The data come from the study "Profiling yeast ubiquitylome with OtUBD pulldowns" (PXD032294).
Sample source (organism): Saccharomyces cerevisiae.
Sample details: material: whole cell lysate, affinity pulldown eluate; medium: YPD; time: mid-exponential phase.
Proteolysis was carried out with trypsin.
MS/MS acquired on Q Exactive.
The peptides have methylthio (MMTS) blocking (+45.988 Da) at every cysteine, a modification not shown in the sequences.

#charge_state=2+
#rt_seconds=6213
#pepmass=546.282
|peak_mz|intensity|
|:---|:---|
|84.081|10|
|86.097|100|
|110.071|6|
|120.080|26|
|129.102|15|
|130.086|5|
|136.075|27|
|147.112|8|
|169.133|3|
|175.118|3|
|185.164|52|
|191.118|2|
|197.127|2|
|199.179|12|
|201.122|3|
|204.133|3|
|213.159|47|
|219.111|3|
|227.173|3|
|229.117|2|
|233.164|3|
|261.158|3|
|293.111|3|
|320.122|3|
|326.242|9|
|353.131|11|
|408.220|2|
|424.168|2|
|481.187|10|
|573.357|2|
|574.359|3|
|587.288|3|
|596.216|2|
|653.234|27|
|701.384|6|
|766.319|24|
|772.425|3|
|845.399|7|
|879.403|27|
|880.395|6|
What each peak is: {"y1 +K": 147.112, "y2 +G": 204.133, "y3 +C": 353.131, "y4 +A": 424.168, "y5 +G": 481.187, "y6 +D": 596.216, "y7 +G": 653.234, "y8 +L": 766.319, "y9 +I": 879.403, "b2 +IV": 213.159, "b3 +I": 326.242, "y1-H2O": 129.102, "y1-NH3": 130.086, "a2": 185.164, "int IL-CO": 199.179, "int IL": 227.173, "imm K-NH3": 84.081, "imm L/I": 86.097}
Top hit: IVILGDGACGK
Reliability: likely
Lower-ranked matches: LVIIGDGACGK [long shot]
The sequence fits with Ile and with Leu.
Measured neutral mass: 1090.549 Da